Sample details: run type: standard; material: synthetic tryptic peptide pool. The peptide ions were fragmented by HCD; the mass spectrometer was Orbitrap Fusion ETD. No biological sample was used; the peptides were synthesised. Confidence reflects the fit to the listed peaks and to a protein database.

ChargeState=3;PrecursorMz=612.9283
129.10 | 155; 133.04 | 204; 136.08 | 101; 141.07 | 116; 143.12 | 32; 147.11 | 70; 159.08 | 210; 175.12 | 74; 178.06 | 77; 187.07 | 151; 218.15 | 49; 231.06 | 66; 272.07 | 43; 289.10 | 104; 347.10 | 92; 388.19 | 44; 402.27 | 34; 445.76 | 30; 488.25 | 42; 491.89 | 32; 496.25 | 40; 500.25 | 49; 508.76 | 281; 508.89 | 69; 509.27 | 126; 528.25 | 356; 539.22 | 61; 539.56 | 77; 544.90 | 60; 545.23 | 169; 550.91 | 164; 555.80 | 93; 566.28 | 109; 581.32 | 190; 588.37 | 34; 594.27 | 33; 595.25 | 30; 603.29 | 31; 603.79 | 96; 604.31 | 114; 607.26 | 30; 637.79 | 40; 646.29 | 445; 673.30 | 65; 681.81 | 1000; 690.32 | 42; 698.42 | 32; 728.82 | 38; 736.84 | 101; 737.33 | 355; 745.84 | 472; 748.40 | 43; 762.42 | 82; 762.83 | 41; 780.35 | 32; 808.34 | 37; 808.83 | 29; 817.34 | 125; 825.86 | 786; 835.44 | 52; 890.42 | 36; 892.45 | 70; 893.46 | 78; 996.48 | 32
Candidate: GEC(+57.02)QAC(+57.02)DQLHFC(+57.02)RR (0.99)
Mods: carbamidomethylation on C3, carbamidomethylation on C6 and carbamidomethylation on C12
Chemical formula: C72H113N27O24S3
Calculated monoisotopic mass: 1835.7614 Da
Intensity explained: 62%
Backbone bonds with an ion: 8 of 13
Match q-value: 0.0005
Explained peaks:
175.12  y1
388.19  y5++
508.76  y7++
566.28  y8++
646.29  y9++
681.81  y10++
745.84  y11++
825.86  y12++
550.91  y12+++
187.07  b2
347.10  b3
500.25  y7-NH3++
673.30  y10-NH3++
736.84  y11-H2O++
737.33  y11-NH3++
817.34  y12-NH3++
159.08  a2
289.10  internal C(+57.02)Q
133.04  Imm-C(cam)
509.27  y7++ iso1